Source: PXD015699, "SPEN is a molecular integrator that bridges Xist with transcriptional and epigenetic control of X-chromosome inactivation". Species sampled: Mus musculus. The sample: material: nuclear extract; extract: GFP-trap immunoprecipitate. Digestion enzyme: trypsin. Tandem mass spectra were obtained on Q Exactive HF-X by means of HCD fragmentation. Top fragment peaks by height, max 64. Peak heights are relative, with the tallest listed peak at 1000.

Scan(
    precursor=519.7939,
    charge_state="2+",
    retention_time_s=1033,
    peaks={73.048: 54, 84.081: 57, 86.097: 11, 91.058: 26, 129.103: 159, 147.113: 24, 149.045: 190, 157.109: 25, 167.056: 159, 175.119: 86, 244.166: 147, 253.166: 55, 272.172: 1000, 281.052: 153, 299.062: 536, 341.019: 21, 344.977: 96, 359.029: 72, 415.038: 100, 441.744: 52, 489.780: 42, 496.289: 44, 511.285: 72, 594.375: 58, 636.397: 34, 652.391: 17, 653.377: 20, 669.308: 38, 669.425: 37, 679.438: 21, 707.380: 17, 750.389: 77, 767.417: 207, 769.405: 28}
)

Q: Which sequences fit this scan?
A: LRPERDPR (98%)

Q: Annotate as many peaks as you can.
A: 86.097 immonium L/I | 157.109 y1-18 | 175.119 y1 | 253.166 b2-17 | 272.172 y2 | 496.289 b4 | 511.285 p-17^2+ | 652.391 b5 | 750.389 b6-17 | 767.417 b6

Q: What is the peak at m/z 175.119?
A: The ion observed at m/z 175.119 is y1. It represents the last residue (R), charge 1+.

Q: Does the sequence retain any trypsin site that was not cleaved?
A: It contains 1, located after R5.